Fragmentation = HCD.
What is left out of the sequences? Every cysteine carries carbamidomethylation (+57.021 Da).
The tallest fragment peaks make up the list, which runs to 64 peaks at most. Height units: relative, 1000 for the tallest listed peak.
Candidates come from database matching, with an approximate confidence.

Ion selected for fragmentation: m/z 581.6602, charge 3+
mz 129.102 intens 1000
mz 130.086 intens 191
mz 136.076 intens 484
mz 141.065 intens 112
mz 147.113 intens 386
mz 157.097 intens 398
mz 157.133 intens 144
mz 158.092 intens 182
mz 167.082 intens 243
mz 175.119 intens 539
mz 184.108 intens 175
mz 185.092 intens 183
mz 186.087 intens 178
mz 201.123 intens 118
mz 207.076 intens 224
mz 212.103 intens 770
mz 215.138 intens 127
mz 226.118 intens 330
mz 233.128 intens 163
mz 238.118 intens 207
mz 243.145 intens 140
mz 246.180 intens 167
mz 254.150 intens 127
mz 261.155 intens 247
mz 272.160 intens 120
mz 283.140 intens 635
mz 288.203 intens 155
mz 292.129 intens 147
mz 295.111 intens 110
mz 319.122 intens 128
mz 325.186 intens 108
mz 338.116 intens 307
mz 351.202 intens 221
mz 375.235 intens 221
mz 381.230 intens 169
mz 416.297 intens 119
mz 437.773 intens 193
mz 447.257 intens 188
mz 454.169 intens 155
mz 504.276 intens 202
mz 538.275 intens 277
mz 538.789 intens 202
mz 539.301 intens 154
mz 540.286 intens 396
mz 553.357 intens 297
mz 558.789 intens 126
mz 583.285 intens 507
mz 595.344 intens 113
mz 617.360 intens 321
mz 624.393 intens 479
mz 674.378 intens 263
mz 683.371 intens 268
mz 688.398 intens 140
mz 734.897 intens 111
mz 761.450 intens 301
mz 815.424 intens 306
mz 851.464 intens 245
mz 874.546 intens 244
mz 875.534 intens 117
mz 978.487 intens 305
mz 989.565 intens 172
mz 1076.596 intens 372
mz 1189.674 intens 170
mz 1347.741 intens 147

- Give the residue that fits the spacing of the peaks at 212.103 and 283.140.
  Delta = 71.037; match: alanine (A) (residue mass 71.037).

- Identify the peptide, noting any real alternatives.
  PNALSALSDLHAHKLR, probability 99%

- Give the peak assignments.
  b2	212.103
b3	283.140
y1	175.119
y5	624.393
y9	1076.596
y6	761.450
y4	553.357
y12 2+	674.378
y7 2+	437.773
y1-NH3	158.092
a2	184.108
y8	989.565
y10	1189.674
y6 2+	381.230
y2	288.203
y12	1347.741
ALS-H2O internal	254.150
ALS internal	272.160
y3	416.297
y10 2+	595.344

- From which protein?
  Hemoglobin subunit alpha (HBA1, P69905), residues 78 to 93.